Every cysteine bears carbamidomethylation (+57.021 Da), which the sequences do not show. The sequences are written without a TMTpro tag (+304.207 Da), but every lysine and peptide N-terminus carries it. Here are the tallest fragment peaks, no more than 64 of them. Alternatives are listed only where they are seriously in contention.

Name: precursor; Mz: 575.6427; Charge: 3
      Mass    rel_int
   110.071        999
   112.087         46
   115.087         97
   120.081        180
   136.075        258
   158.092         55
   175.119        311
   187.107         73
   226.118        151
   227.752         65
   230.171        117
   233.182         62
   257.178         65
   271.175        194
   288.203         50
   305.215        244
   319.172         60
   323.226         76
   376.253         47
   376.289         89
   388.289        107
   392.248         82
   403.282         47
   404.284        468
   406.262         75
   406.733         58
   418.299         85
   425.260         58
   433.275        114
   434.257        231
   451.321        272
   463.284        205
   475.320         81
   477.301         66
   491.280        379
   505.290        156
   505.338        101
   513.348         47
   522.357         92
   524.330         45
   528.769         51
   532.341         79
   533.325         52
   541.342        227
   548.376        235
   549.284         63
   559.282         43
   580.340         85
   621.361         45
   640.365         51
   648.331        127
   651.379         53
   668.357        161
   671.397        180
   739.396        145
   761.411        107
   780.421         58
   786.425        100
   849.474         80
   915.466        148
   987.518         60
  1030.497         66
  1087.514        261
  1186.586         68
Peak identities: y1 +R at 175.119 | y3 +GS at 319.172 | y6 +SLE at 648.331 | y7 +I at 761.411 | b1 +E at 434.257 | b2 +A at 505.290 | b3 +Y at 668.357 | b4 +A at 739.396 | y1-NH3 at 158.092 | a1 at 406.262 | a2 at 477.301 | a3 at 640.365 | R-NH3 immonium at 112.087 | Y immonium at 136.075 | tag ion at 305.215
Best match: EAYAPQISLEGSR
Match probability: 0.99
Modifications: only the fixed ones
Precursor error: -0.2 ppm
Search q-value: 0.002
Protein: Granule associated Rac and RHOG effector protein 1 (GARRE1, O15063)
Residues: 433-445
Order not shown by the fragments: P5-Q6, S8-E10, G11-S12

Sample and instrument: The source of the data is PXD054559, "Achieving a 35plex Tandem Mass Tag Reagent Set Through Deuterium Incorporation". In terms of species, the sample is from Homo sapiens. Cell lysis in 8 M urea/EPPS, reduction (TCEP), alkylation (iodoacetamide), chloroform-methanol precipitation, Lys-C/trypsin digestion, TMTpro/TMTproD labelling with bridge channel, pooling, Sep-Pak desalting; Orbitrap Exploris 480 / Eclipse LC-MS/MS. Sample conditions: material: cells. The digestion used trypsin. Fragmentation method: HCD.